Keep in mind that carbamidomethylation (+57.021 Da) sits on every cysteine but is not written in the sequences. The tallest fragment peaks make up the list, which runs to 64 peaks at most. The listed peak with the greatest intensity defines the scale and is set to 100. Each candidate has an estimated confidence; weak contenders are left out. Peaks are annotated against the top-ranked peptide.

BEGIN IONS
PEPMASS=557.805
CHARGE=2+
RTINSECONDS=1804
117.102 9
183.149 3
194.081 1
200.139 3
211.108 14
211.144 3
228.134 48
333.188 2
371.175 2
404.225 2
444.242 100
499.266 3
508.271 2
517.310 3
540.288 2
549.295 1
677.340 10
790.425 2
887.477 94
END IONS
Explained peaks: {"y3": 333.188, "y4": 404.225, "y5": 517.310, "y6": 677.340, "y7": 790.425, "y8": 887.477, "y8^2": 444.242, "y9^2": 508.271, "b2": 228.134, "y9-18^2": 499.266, "b2-17": 211.108, "a2": 200.139, "p-17^2": 549.295, "int PI-28": 183.149, "int PI": 211.144, "int PIC": 371.175}
Candidates, best first:
1. VQPICLAASR: very strong, 99%
Modified residues: only the fixed ones
Molecular formula: C47H83N15O14S
Monoisotopic mass: 1113.5965 Da
Bonds covered: 7 of 9
Neutral mass: 1113.595 Da

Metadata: Conditions of this sample: run type: standard. The method of fragmentation was HCD. No biological sample was used; the peptides were synthesised.